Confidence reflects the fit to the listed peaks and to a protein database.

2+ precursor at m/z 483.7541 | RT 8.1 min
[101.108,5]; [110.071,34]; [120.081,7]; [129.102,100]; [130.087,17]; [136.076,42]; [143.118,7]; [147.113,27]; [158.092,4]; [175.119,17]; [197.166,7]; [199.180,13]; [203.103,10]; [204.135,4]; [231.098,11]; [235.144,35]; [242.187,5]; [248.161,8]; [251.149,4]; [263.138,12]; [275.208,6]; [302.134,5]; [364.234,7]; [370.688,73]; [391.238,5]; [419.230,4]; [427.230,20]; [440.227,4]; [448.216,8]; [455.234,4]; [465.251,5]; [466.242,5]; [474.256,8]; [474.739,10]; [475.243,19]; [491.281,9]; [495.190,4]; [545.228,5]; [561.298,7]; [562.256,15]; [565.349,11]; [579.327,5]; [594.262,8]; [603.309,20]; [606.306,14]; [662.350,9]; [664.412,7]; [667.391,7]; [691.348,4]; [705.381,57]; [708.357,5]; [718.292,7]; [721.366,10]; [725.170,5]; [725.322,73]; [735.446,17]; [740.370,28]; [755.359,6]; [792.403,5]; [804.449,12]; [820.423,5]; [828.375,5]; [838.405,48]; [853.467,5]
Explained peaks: [(175.12, "y1 +R"), (448.22, "y4 +SAD"), (562.26, "y5 +N"), (725.32, "y6 +Y"), (838.41, "y7 +L"), (242.19, "b2 +KL"), (158.09, "y1-NH3"), (545.23, "y5-NH3"), (251.15, "b4-H2O²⁺"), (101.11, "a1"), (475.24, "precursor-NH3²⁺"), (136.08, "imm Y")]
ID: KLYNSADR (0.99)
Molecular formula: C41H67N13O14
Calculated mass: 965.4930 Da
Precursor mass error: +0.6 ppm
Backbone bonds with an ion: 5 of 7
Precursor neutral mass: 965.494 Da
Probable second peptide in the scan: LLHENNVK (2+, m/z 483.77): y1 147.11, b3 364.23, y5 603.31, b6 721.37, y6 740.37

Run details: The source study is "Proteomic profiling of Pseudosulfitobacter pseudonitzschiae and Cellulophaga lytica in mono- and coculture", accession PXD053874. Species in the dataset: Cellulophaga lytica and Pseudosulfitobacter pseudonitzschiae. The sample: material: cells from agar colonies; medium: RMAR agar (1.2% agar). Digested with trypsin. For these measurements the instrument was Orbitrap Exploris 480 and fragmentation was done by HCD.